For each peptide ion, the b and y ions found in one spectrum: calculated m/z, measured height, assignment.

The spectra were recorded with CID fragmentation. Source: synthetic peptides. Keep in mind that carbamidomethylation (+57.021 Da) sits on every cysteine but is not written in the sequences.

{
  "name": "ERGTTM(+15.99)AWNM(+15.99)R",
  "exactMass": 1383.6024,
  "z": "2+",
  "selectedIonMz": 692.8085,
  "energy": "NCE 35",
  "data": [[605.753, 100.0, "b10++"], [1099.466, 86.7, "y9+"], [286.151, 48.8, "b2+"], [622.277, 44.9, "y4+"], [1210.498, 37.9, "b10+"], [949.420, 32.5, "b8+"], [545.268, 28.6, "b5+"], [436.197, 25.3, "y3+"], [1063.463, 24.8, "b9+"], [763.340, 23.2, "b7+"], [840.349, 22.5, "y6+"], [322.154, 19.5, "y2+"], [471.202, 16.6, "y7++"], [941.397, 15.9, "y7+"], [521.726, 12.3, "y8++"], [382.174, 10.4, "b7++"], [550.237, 9.7, "y9++"], [1042.444, 9.4, "y8+"], [343.172, 8.8, "b3+"], [532.235, 7.4, "b9++"], [346.655, 6.5, "b6++"], [273.138, 5.0, "b5++"], [347.160, 4.0, "y5++"], [1255.567, 3.2, "y10+"], [475.213, 3.2, "b8++"], [444.220, 3.0, "b4+"], [692.303, 1.3, "b6+"]]
}

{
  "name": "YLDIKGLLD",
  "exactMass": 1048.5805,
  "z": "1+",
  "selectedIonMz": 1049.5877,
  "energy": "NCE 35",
  "data": [[916.550, 100.0, "b8+"], [803.466, 60.3, "b7+"], [392.182, 23.7, "b3+"], [658.413, 19.3, "y6+"], [545.329, 13.9, "y5+"], [690.382, 13.3, "b6+"], [505.266, 12.8, "b4+"], [773.440, 8.1, "y7+"], [633.361, 7.1, "b5+"], [886.524, 0.3, "y8+"], [417.234, 0.2, "y4+"]]
}

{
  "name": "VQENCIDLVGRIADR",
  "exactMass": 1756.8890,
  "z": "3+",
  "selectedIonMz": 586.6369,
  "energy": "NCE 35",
  "data": [[765.888, 100.0, "y13++"], [701.367, 17.1, "y12++"], [228.134, 6.3, "b2+"], [564.330, 4.7, "y10++"], [829.918, 4.5, "y14++"], [644.346, 4.0, "y11++"], [450.275, 3.9, "y8++"], [507.788, 3.9, "y9++"], [792.396, 2.2, "b14++"], [344.198, 2.1, "y6++"], [357.177, 1.7, "b3+"], [393.733, 0.9, "y7++"], [734.882, 0.7, "b13++"], [175.119, 0.6, "y1+"], [471.220, 0.5, "b4+"], [859.361, 0.5, "b7+"], [899.542, 0.4, "y8+"], [474.267, 0.4, "y4+"], [361.183, 0.3, "y3+"], [744.334, 0.2, "b6+"], [631.250, 0.2, "b5+"], [642.822, 0.2, "b11++"], [1071.514, 0.2, "b9+"], [687.390, 0.2, "y6+"], [699.364, 0.2, "b12++"], [972.445, 0.1, "b8+"], [290.146, 0.1, "y2+"], [630.368, 0.1, "y5+"], [315.688, 0.1, "y5++"], [1128.535, 0.1, "b10+"], [1468.758, 0.1, "b13+"], [181.095, 0.1, "y3++"], [1284.636, 0.1, "b11+"], [1127.653, 0.1, "y10+"], [1014.569, 0.1, "y9+"], [786.458, 0.1, "y7+"]]
}

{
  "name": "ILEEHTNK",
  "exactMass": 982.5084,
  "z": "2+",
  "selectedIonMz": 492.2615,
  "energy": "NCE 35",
  "data": [[757.348, 100.0, "y6+"], [435.719, 52.0, "y7++"], [227.175, 27.4, "b2+"], [628.305, 24.9, "y5+"], [379.177, 20.3, "y6++"], [870.432, 16.8, "y7+"], [837.410, 16.4, "b7+"], [362.187, 13.9, "b6++"], [362.203, 13.9, "y3+"], [622.320, 9.8, "b5+"], [499.262, 9.6, "y4+"], [723.367, 7.2, "b6+"], [261.156, 6.4, "y2+"], [147.113, 4.9, "y1+"]]
}

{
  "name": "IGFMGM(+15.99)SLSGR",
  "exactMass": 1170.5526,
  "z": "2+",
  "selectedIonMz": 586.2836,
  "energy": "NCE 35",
  "data": [[723.345, 100.0, "y7+"], [501.231, 69.8, "y9++"], [854.386, 50.5, "y8+"], [319.172, 28.2, "y3+"], [519.289, 24.5, "y5+"], [318.181, 23.3, "b3+"], [529.742, 19.1, "y10++"], [666.324, 14.6, "y6+"], [1058.476, 14.4, "y10+"], [853.395, 9.0, "b8+"], [432.257, 8.7, "y4+"], [427.697, 7.9, "y8++"], [449.222, 7.8, "b4+"], [232.140, 7.6, "y2+"], [1001.454, 6.9, "y9+"], [653.279, 6.3, "b6+"], [740.311, 3.9, "b7+"], [506.243, 3.9, "b5+"], [940.427, 3.6, "b9+"], [997.448, 1.4, "b10+"], [175.119, 1.0, "y1+"], [171.113, 0.7, "b2+"], [260.148, 0.4, "y5++"], [333.666, 0.1, "y6++"]]
}